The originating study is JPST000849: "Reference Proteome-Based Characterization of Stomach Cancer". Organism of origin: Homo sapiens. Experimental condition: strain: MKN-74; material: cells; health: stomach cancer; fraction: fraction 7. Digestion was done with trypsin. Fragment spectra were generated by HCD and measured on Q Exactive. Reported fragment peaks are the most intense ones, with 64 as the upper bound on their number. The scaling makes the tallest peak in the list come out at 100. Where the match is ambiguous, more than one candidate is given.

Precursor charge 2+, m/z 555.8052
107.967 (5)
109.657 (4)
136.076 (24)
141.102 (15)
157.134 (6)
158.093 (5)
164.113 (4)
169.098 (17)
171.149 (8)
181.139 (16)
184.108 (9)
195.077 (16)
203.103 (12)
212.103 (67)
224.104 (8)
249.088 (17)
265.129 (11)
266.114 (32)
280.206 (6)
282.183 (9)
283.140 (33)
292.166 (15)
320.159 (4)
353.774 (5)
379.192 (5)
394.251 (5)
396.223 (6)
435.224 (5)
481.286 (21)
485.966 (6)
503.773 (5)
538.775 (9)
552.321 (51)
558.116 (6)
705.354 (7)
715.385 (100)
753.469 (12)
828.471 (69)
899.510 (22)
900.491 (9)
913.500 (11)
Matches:
- NPALYASNVR[Label:13C(6)]: near certain, 99%
Modifications: a heavy SILAC label on R10 | Theoretical neutral mass: 1109.5925 Da | Precursor error: +3.0 ppm | Explained intensity: 78% | Backbone bonds with an ion: 8 of 9 | Source protein: Lysophosphatidylcholine acyltransferase 1 (LPCAT1, Q8NF37) | Location: 286-295 | Organism: Homo sapiens | Observed mass: 1109.596 Da
Fragment annotation:
136.076  imm. Y
141.102  internal-PA-CO
164.113  y1-NH3
169.098  internal-PA
181.139  y1
184.108  a2
195.077  b2-NH3
212.103  b2
265.129  b3-H2O
266.114  b3-NH3
280.206  y2
282.183  internal-PAL
283.140  b3
379.192  b4-NH3
394.251  y3
396.223  b4
435.224  internal-LYAS
481.286  y4
552.321  y5
715.385  y6
828.471  y7
899.510  y8